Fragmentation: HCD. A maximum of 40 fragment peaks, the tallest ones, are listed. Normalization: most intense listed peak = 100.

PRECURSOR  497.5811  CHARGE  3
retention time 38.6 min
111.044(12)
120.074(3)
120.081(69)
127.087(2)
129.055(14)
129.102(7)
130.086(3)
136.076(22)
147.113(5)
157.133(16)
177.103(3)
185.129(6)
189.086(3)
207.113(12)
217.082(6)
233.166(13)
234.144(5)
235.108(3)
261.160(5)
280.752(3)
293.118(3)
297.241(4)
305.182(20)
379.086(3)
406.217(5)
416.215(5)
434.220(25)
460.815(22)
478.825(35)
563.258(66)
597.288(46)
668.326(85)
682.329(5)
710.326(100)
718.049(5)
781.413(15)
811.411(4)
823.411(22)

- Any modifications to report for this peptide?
  Nope.

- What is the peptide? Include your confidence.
  1. RNYEFLAYEASK (99%)

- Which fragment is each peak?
  m/z 120.081: Imm-F
m/z 129.102: y1-H2O+
m/z 130.086: y1-NH3+
m/z 136.076: Imm-Y
m/z 147.113: y1+
m/z 157.133: int(LA-CO)
m/z 185.129: int(LA)
m/z 207.113: int(AY-CO)
m/z 233.166: int(FL-CO)
m/z 234.144: y2+
m/z 235.108: int(AY)
m/z 261.160: int(FL)
m/z 305.182: y3+
m/z 406.217: a3+
m/z 416.215: y4-H2O+
m/z 563.258: b4+
m/z 597.288: y5+
m/z 668.326: y6+
m/z 682.329: a5+
m/z 710.326: b5+
m/z 781.413: y7+
m/z 823.411: b6+

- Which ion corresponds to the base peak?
  That's b5+ at m/z 710.326, in other words the first 5 residues (RNYEF), charge 1+.

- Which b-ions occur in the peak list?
  b4, b5 and b6.

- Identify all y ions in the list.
  y1, y2, y3, y5, y6 and y7.